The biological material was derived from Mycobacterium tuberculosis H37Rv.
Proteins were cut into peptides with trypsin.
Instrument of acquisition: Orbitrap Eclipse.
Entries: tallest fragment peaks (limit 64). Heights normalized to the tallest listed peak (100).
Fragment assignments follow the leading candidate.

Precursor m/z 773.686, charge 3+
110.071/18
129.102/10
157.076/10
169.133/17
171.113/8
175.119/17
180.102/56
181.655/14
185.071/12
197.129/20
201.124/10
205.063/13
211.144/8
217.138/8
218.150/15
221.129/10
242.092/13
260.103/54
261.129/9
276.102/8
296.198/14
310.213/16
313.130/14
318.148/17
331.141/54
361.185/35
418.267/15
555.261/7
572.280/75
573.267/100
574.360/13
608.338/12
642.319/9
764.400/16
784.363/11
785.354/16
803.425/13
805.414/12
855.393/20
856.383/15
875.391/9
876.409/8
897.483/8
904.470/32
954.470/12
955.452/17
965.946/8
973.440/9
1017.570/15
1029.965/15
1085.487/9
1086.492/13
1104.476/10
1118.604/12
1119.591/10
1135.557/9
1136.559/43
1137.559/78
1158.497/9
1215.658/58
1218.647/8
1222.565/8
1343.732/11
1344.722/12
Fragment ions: 110.07 (H immonium); 175.12 (y1); 197.13 (b2-CH4SO); 261.13 (b2); 276.10 (int. M(+15.99)GA); 318.15 (b3); 361.19 (y3); 555.26 (y5-H2O); 573.27 (y5); 785.35 (y7); 856.38 (y8); 955.45 (y9); 965.95 (y18(2+)); 1029.97 (y20(2+)); 1086.49 (y10)
Proposed sequence: IM(+15.99)GASITSDGFHMVAPDPN(+0.98)GER
Chance of being right: 0.80
Lower-ranked matches: none close
Observed mass: 2318.036 Da